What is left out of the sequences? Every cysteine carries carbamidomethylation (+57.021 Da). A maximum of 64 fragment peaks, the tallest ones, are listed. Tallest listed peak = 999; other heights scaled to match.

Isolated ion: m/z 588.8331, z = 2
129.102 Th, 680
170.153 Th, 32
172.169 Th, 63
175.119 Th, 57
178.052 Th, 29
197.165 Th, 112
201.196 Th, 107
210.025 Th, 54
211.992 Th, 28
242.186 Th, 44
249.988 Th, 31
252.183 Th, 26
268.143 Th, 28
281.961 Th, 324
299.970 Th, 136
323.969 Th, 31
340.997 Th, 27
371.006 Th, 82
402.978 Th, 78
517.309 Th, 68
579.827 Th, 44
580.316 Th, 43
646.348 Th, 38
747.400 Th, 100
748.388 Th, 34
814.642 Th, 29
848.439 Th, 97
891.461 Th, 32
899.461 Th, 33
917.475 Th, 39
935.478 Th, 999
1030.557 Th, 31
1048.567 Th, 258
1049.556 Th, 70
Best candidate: KISTTETLQR (very high, 99%)
Share of listed intensity explained: 47%
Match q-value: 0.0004
Residues the ladder does not order: T7-Q9
Labelled peaks: 175.12 (y1); 242.19 (b2); 517.31 (y4); 579.83 (precursor-H2O++); 580.32 (precursor-NH3++); 646.35 (y5); 747.40 (y6); 848.44 (y7); 917.48 (y8-H2O); 935.48 (y8); 1030.56 (y9-H2O); 1048.57 (y9)

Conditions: Protease: trypsin. Instrument = Q Exactive; fragmentation = HCD.